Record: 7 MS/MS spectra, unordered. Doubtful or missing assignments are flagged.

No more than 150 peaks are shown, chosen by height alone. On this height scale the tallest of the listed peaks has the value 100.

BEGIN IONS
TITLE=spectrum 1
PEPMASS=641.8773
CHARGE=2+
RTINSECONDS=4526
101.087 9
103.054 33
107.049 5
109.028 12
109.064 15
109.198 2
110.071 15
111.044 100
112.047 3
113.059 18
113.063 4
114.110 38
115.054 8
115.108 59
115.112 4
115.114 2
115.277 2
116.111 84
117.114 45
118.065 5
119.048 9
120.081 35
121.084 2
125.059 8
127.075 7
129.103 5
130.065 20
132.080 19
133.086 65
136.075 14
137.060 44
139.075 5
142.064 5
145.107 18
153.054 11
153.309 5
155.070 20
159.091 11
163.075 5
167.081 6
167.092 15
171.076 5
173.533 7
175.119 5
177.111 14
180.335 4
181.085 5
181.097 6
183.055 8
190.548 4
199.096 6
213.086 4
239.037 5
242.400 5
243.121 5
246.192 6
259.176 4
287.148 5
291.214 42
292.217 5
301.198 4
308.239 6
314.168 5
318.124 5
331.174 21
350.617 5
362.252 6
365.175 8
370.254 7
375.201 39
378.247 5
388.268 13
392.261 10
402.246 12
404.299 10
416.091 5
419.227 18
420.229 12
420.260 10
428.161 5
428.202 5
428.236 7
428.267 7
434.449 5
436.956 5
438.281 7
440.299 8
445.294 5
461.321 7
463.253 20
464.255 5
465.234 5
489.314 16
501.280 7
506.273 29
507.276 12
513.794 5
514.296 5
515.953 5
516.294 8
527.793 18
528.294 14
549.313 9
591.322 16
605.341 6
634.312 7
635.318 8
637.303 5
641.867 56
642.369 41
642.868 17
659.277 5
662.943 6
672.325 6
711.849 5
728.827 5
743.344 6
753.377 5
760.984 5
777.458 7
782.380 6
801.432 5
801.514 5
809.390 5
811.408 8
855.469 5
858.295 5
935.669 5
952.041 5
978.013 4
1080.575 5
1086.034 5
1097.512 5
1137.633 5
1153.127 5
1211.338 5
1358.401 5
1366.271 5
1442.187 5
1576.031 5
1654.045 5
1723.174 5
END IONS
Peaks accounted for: no assignments
Call: unidentified

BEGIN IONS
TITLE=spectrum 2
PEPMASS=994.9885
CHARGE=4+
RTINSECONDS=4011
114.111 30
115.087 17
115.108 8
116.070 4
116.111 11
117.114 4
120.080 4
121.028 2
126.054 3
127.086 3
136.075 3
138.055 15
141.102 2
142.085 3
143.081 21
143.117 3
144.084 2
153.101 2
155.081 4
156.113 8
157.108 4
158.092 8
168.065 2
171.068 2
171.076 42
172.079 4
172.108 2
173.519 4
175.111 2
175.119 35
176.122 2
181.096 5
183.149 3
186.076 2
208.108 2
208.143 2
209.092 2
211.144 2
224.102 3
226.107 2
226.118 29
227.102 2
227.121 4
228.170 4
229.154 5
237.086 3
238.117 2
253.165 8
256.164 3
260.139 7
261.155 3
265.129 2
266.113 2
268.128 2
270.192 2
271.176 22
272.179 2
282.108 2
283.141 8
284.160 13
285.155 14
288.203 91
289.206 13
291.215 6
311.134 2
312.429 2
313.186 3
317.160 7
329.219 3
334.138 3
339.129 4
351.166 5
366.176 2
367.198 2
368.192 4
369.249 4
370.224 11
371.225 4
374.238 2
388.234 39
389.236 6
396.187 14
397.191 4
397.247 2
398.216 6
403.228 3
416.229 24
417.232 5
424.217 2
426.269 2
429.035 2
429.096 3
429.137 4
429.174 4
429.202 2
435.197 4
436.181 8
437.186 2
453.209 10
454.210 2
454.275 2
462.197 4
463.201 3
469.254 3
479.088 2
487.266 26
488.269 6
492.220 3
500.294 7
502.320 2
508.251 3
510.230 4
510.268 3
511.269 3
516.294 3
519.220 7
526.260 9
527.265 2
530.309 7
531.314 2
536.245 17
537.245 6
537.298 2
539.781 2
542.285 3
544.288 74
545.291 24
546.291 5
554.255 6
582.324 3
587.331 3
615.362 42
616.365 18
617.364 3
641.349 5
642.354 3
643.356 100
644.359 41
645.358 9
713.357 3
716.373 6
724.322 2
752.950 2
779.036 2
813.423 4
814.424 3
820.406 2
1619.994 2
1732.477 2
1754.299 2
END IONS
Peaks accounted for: no assignments
Call: unknown

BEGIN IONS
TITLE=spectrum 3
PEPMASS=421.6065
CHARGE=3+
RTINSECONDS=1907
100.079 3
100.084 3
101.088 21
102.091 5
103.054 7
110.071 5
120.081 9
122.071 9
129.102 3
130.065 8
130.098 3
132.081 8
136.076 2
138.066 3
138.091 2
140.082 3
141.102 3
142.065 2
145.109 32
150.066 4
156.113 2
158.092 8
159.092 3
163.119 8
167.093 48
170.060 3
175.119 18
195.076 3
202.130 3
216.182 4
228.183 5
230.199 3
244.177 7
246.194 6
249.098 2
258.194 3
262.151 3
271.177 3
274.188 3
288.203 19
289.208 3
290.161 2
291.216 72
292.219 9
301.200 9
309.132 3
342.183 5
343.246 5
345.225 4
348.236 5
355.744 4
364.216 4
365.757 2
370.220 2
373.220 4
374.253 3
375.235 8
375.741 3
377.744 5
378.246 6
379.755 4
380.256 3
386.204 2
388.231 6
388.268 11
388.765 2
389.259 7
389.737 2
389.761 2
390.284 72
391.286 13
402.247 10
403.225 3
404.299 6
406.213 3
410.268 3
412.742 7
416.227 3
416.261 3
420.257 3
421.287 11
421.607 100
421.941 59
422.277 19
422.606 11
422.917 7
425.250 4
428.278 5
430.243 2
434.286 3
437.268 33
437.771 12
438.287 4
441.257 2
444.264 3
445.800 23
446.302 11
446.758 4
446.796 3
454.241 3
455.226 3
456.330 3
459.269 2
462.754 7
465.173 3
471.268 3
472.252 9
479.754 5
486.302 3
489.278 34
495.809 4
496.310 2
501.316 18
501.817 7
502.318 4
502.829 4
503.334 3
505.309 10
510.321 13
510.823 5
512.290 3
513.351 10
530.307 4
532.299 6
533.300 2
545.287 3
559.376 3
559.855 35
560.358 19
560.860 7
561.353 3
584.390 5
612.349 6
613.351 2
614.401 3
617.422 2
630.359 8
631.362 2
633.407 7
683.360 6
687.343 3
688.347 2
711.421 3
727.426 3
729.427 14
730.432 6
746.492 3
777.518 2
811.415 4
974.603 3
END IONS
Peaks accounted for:
291.216  y1 +K(itraq4)
390.284  y2 +V
505.309  y3 +D
777.518  y4 +K(itraq4)
389.259  y4++
445.800  y5++ +I
510.321  y6++ +E
244.177  b1 +(itraq4)-V
373.220  b2 +E
486.302  b3 +I
379.755  b4++ +K(itraq4)
437.268  b5++ +D
274.188  y1-NH3
501.316  y6-H2O++
216.182  a1
345.225  a2
421.607  precursor+++
630.359  int(EIK(itraq4)D)
145.109  cleaved tag
292.219  y1 iso1
380.256  b4++ iso1
389.761  y4++ iso1
391.286  y2 iso1
421.941  precursor+++ iso1
422.277  precursor+++ iso2
437.771  b5++ iso1
446.302  y5++ iso1
501.817  y6-H2O++ iso1
502.318  y6-H2O++ iso2
510.823  y6++ iso1
631.362  int(EIK(itraq4)D) iso1
Call: (itraq4)-VEIK(itraq4)DVK(itraq4), 0.90
Mods: an iTRAQ 4-plex tag on the N-terminus, an iTRAQ 4-plex tag on K4 and an iTRAQ 4-plex tag on K7
Molecular formula: C49[13C]9H103N12[15N]3O15
Theoretical neutral mass: 1261.7971 Da
Error: +0.4 ppm
Explained intensity: 45%

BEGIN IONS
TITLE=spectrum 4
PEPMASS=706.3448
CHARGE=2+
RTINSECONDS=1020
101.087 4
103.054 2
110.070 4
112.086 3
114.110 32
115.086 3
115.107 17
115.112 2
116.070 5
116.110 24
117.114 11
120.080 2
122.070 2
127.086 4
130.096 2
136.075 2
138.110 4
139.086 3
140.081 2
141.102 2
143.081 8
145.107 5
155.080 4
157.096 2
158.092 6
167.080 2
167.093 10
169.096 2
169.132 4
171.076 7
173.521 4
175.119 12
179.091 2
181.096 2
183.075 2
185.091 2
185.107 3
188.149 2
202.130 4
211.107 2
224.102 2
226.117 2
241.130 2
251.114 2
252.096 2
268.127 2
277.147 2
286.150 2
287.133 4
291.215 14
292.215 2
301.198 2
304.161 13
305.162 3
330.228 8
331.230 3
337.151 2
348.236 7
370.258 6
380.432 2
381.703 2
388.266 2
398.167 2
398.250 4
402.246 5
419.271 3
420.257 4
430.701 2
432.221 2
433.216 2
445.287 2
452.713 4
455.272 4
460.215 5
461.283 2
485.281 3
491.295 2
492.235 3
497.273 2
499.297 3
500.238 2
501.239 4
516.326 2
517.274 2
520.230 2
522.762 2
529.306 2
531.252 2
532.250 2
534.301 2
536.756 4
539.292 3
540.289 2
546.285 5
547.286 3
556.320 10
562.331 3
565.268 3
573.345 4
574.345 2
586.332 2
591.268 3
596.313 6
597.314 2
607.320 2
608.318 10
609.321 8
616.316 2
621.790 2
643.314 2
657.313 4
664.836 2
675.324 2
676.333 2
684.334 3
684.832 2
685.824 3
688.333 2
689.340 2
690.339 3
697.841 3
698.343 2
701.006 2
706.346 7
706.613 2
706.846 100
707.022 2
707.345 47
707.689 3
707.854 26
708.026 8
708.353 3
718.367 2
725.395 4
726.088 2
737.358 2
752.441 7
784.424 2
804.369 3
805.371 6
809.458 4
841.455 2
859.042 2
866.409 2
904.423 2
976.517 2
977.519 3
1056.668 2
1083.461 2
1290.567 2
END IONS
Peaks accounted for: no assignments
Call: unidentified

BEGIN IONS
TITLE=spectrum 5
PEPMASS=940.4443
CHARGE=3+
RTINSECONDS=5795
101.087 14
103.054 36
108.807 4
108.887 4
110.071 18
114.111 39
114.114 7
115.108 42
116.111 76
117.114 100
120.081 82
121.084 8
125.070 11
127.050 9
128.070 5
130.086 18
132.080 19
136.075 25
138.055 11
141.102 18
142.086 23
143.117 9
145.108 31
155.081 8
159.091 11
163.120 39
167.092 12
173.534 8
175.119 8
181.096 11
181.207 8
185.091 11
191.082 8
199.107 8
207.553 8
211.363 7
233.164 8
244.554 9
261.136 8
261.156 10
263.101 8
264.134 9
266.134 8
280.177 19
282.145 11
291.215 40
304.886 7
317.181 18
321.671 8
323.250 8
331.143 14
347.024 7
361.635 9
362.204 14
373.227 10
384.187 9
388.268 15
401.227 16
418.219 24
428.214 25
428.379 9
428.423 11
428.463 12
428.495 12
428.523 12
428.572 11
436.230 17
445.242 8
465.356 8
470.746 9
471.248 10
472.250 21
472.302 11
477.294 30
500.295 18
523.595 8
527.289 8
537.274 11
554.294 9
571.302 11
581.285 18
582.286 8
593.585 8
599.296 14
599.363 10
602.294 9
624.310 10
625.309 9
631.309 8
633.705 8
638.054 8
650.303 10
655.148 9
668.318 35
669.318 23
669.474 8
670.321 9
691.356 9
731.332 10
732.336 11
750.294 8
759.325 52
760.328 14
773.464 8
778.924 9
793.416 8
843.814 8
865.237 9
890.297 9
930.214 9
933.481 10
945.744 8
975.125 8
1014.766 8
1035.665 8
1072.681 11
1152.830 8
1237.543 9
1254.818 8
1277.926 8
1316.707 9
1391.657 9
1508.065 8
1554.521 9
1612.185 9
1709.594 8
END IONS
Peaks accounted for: no assignments
Call: unassigned

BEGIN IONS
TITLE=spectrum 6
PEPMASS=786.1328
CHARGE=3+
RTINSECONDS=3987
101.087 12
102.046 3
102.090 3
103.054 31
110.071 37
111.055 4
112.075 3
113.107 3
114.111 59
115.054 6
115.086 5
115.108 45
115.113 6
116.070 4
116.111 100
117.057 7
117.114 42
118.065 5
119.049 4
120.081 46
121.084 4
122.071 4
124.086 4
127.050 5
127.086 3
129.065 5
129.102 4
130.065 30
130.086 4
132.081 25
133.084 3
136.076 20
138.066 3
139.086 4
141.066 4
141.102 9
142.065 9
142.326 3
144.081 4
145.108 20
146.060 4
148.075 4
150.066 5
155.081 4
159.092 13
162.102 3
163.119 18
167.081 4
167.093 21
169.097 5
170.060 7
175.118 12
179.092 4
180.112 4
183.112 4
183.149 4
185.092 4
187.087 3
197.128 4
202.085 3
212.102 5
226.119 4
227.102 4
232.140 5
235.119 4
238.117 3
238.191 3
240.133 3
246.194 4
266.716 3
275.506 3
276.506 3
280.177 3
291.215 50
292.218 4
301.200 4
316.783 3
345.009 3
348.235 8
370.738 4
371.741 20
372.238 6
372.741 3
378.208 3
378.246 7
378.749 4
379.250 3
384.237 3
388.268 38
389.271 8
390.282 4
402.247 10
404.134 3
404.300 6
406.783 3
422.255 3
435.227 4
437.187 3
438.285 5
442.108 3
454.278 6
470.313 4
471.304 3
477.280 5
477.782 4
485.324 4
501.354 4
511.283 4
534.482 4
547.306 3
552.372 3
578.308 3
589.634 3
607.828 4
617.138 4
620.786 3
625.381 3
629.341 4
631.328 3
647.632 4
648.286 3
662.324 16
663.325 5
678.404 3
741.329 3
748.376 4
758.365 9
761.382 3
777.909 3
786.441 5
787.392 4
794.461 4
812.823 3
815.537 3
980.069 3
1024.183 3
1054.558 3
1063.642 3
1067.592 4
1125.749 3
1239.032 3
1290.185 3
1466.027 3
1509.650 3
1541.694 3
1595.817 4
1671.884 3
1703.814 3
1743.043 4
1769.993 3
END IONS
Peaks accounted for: no assignments
Call: unassigned

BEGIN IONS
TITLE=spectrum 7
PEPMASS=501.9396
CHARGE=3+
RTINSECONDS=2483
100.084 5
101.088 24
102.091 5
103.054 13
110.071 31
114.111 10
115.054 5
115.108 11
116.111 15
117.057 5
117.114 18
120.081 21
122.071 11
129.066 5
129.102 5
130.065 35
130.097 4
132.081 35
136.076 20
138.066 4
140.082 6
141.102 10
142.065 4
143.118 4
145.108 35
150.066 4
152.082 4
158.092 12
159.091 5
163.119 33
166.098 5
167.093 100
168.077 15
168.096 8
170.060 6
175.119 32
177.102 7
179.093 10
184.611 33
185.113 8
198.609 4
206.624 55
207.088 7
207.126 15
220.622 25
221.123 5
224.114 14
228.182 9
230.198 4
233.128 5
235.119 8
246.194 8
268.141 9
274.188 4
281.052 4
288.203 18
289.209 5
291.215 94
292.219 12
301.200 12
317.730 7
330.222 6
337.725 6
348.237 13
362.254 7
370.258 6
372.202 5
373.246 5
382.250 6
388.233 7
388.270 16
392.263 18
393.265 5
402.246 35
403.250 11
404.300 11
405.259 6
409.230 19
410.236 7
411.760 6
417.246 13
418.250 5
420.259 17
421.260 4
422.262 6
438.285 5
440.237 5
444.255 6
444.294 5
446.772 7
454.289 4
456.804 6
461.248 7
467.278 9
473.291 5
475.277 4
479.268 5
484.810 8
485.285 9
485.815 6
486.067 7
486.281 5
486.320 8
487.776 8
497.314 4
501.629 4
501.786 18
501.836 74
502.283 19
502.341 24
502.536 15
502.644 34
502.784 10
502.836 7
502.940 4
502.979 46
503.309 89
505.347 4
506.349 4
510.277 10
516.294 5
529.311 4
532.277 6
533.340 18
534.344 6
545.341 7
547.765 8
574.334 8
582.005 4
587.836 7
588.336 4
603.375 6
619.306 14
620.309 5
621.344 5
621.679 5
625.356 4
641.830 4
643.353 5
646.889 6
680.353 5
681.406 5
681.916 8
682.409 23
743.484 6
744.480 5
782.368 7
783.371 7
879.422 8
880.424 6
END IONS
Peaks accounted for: no assignments
Call: no confident match

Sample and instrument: The sample derives from Homo sapiens. Experimental condition: material: brain vessel tissue; groups in itraq mix: control and three intracranial aneurysm subgroups (pooled). Proteins were cut into peptides with trypsin. The peptide ions were fragmented by HCD; the mass spectrometer was LTQ Orbitrap.